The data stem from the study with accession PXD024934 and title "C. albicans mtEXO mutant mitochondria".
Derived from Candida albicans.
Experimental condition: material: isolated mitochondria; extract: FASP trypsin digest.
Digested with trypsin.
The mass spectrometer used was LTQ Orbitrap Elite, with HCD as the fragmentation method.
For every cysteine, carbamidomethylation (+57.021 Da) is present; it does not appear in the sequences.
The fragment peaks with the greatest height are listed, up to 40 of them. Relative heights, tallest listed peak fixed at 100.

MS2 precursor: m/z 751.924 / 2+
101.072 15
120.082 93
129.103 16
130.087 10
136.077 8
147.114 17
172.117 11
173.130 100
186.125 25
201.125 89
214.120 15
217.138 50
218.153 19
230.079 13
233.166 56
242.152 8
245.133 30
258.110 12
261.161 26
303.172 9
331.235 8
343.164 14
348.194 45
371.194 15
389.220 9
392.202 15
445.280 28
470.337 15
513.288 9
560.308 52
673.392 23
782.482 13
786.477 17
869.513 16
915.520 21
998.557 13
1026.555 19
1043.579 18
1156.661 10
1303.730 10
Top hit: MIFLESPTNPLIK, probability 99%
Modified residues: none
Monoisotopic mass: 1501.8214 Da
Taxon: Candida albicans
Precursor neutral mass: 1501.833 Da
Annotation: F immonium 120.082; y1-H2O 129.103; y1-NH3 130.087; y1 147.114; a2 217.138; b2 245.133; b3 392.202; y4 470.337; y7 782.482; y8 869.513; y9 998.557